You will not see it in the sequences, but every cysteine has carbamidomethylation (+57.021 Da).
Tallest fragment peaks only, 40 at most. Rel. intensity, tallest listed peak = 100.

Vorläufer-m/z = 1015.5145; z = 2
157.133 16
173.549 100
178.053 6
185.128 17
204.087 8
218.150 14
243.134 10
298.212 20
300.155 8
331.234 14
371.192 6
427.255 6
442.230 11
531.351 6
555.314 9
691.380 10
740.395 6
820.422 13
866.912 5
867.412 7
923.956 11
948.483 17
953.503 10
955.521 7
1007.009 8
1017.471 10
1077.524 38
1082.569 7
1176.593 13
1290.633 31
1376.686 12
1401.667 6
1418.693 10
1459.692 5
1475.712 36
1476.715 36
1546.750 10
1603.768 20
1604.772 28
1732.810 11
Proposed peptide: AILEGAGQNVEQECSLLAK
ID confidence: 99%
PTMs: only the fixed ones
Theoretical neutral mass: 2029.0150 Da
Explained intensity: 71%
Bonds covered: 15 of 18
From protein: Protein mono-ADP-ribosyltransferase PARP14 (Parp14, Q2EMV9)
Residues: 1272-1290
Precursor neutral mass: 2029.014 Da
Assignments: 218.15 (y2 +AK); 331.23 (y3 +L); 531.35 (y5 +SL); 691.38 (y6 +C); 820.42 (y7 +E); 948.48 (y8 +Q); 1077.52 (y9 +E); 1176.59 (y10 +V); 1290.63 (y11 +N); 1418.69 (y12 +Q); 1475.71 (y13 +G); 1546.75 (y14 +A); 1603.77 (y15 +G); 1732.81 (y16 +E); 866.91 (y16^2); 185.13 (b2 +AI); 298.21 (b3 +L); 427.26 (b4 +E); 555.31 (b6 +GA); 740.40 (b8 +GQ); 953.50 (b10 +NV); 1401.67 (y12-NH3); 157.13 (a2); 1007.01 (precursor-NH3^2); 243.13 (LE internal); 300.16 (LEG internal); 371.19 (LEGA internal); 867.41 (y16^2 M+1); 1476.72 (y13 M+1); 1604.77 (y15 M+1)

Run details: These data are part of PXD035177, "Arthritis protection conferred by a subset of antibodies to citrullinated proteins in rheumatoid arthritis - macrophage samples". The sample analysed here came from Mus musculus. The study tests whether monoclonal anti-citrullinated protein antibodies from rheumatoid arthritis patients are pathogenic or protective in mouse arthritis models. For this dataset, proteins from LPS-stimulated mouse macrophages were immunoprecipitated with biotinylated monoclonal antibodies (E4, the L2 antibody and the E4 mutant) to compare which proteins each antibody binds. Sample conditions: material: macrophage protein extract; treatment: LPS stimulation overnight; dose: 500 ng/ml LPS; extract: immunoprecipitation with biotinylated monoclonal antibody. Protease used: trypsin. Setup: Orbitrap Fusion Lumos, HCD.